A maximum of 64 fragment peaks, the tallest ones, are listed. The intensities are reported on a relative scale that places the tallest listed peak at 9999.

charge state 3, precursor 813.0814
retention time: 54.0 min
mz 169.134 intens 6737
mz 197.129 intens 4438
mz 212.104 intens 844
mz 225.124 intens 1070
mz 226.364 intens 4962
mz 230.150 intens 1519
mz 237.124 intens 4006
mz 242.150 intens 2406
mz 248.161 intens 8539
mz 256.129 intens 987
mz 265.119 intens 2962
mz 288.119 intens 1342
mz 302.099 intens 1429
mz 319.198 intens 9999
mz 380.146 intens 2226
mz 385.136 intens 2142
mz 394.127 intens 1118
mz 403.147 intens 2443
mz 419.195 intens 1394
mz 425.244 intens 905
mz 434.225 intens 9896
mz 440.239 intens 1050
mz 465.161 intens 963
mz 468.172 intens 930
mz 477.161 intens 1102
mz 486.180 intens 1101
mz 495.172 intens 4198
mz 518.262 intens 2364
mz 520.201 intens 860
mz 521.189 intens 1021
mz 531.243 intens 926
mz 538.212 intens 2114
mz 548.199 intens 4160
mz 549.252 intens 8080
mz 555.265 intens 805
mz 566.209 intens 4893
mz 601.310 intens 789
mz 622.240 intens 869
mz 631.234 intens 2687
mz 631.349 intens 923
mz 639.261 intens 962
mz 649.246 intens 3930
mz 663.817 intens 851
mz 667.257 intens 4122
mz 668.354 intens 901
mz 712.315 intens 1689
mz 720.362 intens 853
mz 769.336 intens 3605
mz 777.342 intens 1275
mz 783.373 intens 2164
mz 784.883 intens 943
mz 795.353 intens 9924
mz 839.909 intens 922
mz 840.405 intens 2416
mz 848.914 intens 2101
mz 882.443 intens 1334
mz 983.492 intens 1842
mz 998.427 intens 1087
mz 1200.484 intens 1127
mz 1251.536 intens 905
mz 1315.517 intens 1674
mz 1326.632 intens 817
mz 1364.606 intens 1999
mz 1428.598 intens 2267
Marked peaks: 230.15 (b2), 440.24 (y3), 555.27 (y4), 663.82 (y11^2+), 668.35 (y5), 720.36 (y12^2+), 783.37 (y6), 784.88 (y13^2+), 839.91 (y14-H2O^2+), 840.41 (y14-NH3^2+), 848.91 (y14^2+), 882.44 (y7), 983.49 (y8), 1326.63 (y11)
Proposed sequence: TKNRLQQELDDLTVDLDHQR
ID confidence: 90%
Elemental formula: C101H169N33O37
Explained intensity: 12%
Cleavages seen: 11 of 19
Protein: Myosin-10 (MYH10, P35580)
Location: 1421-1440
Observed mass: 2436.222 Da

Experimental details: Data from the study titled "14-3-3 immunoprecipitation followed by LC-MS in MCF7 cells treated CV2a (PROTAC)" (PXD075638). Organism(s): Homo sapiens. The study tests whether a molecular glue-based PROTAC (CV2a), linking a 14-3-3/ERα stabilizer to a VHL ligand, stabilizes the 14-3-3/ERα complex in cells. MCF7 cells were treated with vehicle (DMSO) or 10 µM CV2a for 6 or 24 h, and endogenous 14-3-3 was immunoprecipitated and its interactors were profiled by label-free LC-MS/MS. For digestion, trypsin was used. Instrument and fragmentation method: Orbitrap Exploris 480, HCD.